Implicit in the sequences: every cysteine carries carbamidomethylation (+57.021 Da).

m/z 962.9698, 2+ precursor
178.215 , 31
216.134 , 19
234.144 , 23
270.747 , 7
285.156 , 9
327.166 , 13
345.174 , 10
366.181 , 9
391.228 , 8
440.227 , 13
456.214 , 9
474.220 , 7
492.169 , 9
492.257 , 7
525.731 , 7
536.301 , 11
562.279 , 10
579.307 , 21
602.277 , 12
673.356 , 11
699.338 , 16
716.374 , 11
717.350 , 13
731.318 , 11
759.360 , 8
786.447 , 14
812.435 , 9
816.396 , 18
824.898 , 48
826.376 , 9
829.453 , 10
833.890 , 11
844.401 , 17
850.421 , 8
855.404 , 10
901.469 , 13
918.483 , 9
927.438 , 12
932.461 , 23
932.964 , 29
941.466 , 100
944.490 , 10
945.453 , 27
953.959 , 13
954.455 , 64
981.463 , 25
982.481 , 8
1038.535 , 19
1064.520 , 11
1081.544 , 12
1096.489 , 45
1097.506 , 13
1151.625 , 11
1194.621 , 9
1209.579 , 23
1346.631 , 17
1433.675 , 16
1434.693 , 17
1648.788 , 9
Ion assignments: y2 234.14, y3 391.23, y5 579.31, y6 716.37, y7 829.45, y8 944.49, y9 1081.54, y10 1194.62, y14^2 855.40, b2 216.13, b3 345.17, b4 474.22, b5 602.28, b6 731.32, b7 844.40, b8 981.46, b9 1096.49, b10 1209.58, b11 1346.63, b12 1433.68, b12^2 717.35, y5-17 562.28, y6-17 699.34, y7-17 812.44, y8-17 927.44, y9-17 1064.52, y12-17 1434.69, b3-18 327.17, b4-18 456.21, b13-17^2 759.36, parent-18^2 953.96, parent-17^2 954.46
Likeliest peptide: SKEEQELHDIHSTR(cit)SK
Match confidence: 90%
Formula: C79H129N25O31 | Mass error: -1.9 ppm | Intensity explained: 51% | Bonds covered: 13 of 15 | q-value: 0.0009 | Species: Homo sapiens | Order not fixed by the main ion series: S1-K2, S15-K16

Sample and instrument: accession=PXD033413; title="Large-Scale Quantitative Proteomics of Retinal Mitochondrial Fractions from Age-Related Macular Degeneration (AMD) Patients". Species of origin: Homo sapiens. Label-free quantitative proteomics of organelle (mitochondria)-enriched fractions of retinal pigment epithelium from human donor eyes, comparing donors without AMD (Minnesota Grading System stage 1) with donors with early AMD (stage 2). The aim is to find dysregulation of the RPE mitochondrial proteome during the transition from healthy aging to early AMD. Experimental condition: material: retinal pigment epithelium, organelle-enriched fraction; clinical group: early AMD (Minnesota Grading System stage 2). The protease used was trypsin. Tandem mass spectra were obtained on Orbitrap Fusion Lumos.